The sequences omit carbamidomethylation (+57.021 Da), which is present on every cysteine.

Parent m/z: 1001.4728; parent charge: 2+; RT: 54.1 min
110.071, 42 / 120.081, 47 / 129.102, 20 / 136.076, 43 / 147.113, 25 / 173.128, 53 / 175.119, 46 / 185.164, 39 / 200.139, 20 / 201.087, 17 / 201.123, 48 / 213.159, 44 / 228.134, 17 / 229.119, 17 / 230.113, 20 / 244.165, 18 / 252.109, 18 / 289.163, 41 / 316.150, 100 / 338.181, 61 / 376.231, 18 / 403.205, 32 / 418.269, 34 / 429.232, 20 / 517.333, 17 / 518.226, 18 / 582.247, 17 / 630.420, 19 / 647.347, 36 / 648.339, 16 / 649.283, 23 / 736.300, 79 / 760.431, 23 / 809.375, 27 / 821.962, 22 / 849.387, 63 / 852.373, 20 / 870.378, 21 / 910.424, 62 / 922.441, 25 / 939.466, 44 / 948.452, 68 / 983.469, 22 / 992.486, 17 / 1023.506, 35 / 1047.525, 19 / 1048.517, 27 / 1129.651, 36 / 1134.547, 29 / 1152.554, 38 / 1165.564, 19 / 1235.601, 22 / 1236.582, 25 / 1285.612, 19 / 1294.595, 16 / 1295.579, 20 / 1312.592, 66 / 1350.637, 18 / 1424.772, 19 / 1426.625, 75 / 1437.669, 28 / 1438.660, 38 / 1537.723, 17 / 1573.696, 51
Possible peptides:
#1 SLDLFNCEITNLEDYR 90%
Modifications: only the fixed ones; Elemental formula: C86H132N22O31S; Monoisotopic mass: 2000.9150 Da; Mass error: +8.0 ppm; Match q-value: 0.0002; Protein's organism: Bos taurus; Precursor neutral mass: 2000.931 Da
Assignments:
120.08 → imm. F
136.08 → imm. Y
173.13 → a2
175.12 → y1
200.14 → internal-NL-CO
201.12 → b2
228.13 → internal-NL
229.12 → internal-LD
316.15 → b3
338.18 → y2
429.23 → b4
582.25 → y4
809.38 → y6
910.42 → y7
1023.51 → y8
1134.55 → y9-H2O
1152.55 → y9
1312.59 → y10
1426.63 → y11
1573.70 → y12
Probably mixed in: VLYAAELSQMQTQVSDTSVVLSMDNNR (3+), giving b2 213.16, y2 289.16, y3 403.21, y6 736.30, y7 849.39, y8 948.45, y9 1047.53, y11 1235.60, y12 1350.64, y13 1437.67

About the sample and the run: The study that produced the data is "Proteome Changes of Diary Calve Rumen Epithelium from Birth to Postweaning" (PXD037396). Sample origin: Bos taurus. Conditions of this sample: strain: Holstein; material: rumen epithelium. The enzyme used for digestion was trypsin. Which instrument and fragmentation? Q Exactive HF and HCD.